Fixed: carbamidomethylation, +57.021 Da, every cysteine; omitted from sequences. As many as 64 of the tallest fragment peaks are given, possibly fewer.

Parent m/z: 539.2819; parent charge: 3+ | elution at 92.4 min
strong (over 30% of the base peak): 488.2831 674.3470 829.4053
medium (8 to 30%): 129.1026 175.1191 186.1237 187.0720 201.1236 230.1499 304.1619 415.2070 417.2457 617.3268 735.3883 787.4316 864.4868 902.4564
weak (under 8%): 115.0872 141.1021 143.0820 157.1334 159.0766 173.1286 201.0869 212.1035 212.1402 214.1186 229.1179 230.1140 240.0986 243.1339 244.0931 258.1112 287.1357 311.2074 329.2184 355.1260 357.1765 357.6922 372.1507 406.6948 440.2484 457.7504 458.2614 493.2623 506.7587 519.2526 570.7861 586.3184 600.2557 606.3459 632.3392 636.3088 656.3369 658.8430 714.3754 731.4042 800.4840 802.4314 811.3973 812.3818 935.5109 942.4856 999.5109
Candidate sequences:
1. TKVEQQDLGEAIER [99%]
PTMs: none
Bonds covered: 12 of 13
Peak annotations:
ion	m/z
y1	175.1191
y2	304.1619
y3	417.2457
y4	488.2831
y5	617.3268
y6	674.3470
y7	787.4316
y8	902.4564
b2	230.1499
b3	329.2184
b4	458.2614
b5	586.3184
b6	714.3754
b6²⁺	357.6922
b7	829.4053
b7²⁺	415.2070
b8	942.4856
b9	999.5109
y2-NH3	287.1357
y6-H2O	656.3369
y9-H2O²⁺	506.7587
y10-H2O²⁺	570.7861
b2-H2O	212.1402
b3-H2O	311.2074
b4-H2O	440.2484
b7-H2O	811.3973
b7-NH3	812.3818
b7-NH3²⁺	406.6948
int. GE-CO	159.0766
int. GE	187.0720
int. EA	201.0869
int. VE-CO	201.1236
int. VE	229.1179
int. IE	243.1339
int. QD	244.0931
int. VEQ	357.1765
int. QQD	372.1507

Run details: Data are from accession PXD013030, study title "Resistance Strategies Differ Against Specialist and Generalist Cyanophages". Experimental condition: organism: Synechococcus; treatment: cyanophage infection. The protease here was trypsin. The instrument was Q Exactive, and the fragmentation method was HCD.